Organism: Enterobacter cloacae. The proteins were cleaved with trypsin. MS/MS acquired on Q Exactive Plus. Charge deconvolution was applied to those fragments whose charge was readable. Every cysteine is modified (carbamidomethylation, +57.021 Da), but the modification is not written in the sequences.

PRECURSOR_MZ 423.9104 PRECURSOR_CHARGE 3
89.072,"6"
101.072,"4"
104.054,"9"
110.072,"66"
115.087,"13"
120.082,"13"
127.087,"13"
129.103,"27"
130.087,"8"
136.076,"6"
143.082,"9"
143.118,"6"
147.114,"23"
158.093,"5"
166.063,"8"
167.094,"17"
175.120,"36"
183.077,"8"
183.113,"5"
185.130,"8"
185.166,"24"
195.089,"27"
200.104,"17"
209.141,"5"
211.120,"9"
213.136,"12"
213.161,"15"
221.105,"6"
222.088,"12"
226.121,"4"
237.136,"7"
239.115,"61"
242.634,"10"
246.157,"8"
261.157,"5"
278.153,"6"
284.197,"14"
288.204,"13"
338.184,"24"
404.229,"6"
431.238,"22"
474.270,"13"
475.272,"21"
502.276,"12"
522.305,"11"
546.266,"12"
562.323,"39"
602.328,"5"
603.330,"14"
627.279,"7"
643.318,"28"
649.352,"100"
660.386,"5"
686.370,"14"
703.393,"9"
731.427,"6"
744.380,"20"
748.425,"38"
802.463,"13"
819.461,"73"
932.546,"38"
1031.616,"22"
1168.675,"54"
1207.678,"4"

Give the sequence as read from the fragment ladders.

The precursor ion (m/z 423.9104, charge 3+) has a neutral mass of 1268.709 Da.

In the y series, reading runs from the C-terminus and begins at water plus a proton (19.018):
y1 175.120: +156.102 = R
y2 288.204: +113.084 = L/I
y4 562.323: +274.119 = perhaps H + H
y5 649.352: +87.029 = S
y6 748.425: +99.073 = V
y7 819.461: +71.036 = A
y8 932.546: +113.085 = L/I
y9 1031.616: +99.070 = V
y10 1168.675: +137.059 = H
MH+ - last y ion: 101.04 = T

b series, read from the N-terminus, beginning at a proton (1.007):
b2 239.115: +238.108 = tentatively H + T, order unknown
b3 338.184: +99.069 = V
b5 522.305: +184.121 = tentatively A + L/I, order unknown

Together the steps give THVLAVS<gap 274.119>LR, with each open stretch written as its mass. Any L could be I.

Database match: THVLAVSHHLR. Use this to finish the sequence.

HH weighs 274.118, for the gap of 274.119.
Whole peptide: calculated 1268.710 Da, measured 1268.709.

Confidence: 99%
Peaks accounted for: y(1) 175.120, y(2) 288.204, y(3)(2+) 213.136, y(4) 562.323, y(5) 649.352, y(6) 748.425, y(7) 819.461, y(8) 932.546, y(9) 1031.616, y(10) 1168.675, b(2) 239.115, b(3) 338.184, b(5) 522.305, y(1)-NH3 158.093, b(2)-H2O 221.105, a(2) 211.120, int(LA) 185.130, int(VL-CO) 185.166, int(HV-CO) 209.141, int(VL) 213.161, int(HV) 237.136, int(VLA) 284.197, imm H 110.072